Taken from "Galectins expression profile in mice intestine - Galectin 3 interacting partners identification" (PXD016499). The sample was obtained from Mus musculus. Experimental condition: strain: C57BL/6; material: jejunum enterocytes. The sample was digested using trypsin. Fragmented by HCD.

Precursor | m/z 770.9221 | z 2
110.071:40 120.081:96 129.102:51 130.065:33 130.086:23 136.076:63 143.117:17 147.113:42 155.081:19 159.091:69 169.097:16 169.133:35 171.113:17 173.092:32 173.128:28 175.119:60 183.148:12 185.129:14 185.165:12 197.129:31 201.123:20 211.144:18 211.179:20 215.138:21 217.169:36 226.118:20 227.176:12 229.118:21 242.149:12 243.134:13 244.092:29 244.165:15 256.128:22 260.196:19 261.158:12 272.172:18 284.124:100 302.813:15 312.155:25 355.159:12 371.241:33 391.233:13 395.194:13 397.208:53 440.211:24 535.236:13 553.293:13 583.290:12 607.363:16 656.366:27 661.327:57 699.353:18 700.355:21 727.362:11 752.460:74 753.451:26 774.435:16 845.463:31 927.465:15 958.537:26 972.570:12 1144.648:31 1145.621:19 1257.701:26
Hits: {"(+26.02)-EQLWLANEGLITK": "high"}
Mods: an acetaldehyde adduct on the N-terminus | Theoretical neutral mass: 1539.8297 Da | Share of listed intensity explained: 27% | Cleavages seen: 6 of 12 | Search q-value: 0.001 | Protein: Ras GTPase-activating-like protein IQGAP1 (Iqgap1, Q9JKF1) | Location: 739-751 | Species: Mus musculus | Measured neutral mass: 1539.830 Da
Assignments: y1 = 147.113 | y7 = 774.435 | y8 = 845.463 | y10 = 1144.648 | y11 = 1257.701 | b2 = 284.124 | b3 = 397.208 | b4 = 583.290 | y1-H2O = 129.102 | y1-NH3 = 130.086 | a2 = 256.128 | immonium W = 159.091